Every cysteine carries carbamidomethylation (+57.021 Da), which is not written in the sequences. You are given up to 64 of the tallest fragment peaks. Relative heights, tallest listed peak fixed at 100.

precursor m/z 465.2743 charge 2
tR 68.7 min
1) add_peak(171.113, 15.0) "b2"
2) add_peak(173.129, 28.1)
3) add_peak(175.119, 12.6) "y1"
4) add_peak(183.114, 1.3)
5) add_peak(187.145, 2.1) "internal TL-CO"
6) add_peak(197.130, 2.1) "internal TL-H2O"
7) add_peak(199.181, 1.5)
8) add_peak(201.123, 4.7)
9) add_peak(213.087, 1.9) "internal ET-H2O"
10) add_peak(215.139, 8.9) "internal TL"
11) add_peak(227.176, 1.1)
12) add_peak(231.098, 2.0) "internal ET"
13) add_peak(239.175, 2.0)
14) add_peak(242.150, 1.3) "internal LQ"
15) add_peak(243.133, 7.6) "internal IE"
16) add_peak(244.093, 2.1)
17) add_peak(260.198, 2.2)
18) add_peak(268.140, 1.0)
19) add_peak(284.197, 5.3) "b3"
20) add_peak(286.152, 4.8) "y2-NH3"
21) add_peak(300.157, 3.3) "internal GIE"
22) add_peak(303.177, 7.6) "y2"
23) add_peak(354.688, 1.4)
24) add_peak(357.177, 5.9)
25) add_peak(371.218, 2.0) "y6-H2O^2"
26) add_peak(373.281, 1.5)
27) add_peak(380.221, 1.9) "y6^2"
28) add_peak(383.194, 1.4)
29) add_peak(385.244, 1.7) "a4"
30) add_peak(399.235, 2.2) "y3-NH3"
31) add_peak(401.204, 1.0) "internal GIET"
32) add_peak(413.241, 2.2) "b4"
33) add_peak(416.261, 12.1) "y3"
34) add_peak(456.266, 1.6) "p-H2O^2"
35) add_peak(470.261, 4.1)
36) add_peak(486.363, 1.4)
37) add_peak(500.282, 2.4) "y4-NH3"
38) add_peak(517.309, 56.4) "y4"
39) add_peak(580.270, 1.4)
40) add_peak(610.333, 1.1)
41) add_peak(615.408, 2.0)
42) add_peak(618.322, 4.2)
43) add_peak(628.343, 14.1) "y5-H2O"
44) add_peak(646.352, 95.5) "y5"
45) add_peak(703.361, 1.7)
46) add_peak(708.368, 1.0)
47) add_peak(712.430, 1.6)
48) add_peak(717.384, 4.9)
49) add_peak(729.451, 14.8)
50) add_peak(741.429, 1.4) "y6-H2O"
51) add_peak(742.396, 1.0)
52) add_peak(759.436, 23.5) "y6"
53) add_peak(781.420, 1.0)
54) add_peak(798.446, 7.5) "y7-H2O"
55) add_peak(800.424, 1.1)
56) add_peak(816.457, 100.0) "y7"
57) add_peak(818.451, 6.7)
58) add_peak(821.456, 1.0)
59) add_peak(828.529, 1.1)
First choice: LGIETLQR [0.99]
Elemental formula: C40H72N12O13
Mass error: -0.1 ppm
Precursor neutral mass: 928.534 Da
Residues whose order the peaks leave open: none
Looks chimeric with: TVNELLIK, 2+, precursor 465.29. Ions: b2 201.123, y2 260.198, y3 373.281, y4 486.363, y5 615.408, y6 729.451

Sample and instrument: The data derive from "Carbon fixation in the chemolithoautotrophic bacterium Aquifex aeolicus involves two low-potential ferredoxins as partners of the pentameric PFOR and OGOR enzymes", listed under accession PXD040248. Sample: Aquifex aeolicus. The sample: strain: VF5; material: cells; medium: SME mineral medium with thiosulfate under H2/CO2; time: late exponential phase; extract: total protein extract (5% SDS), S-Trap digestion. The sample was digested using trypsin. Instrument = Q Exactive; fragmentation = HCD.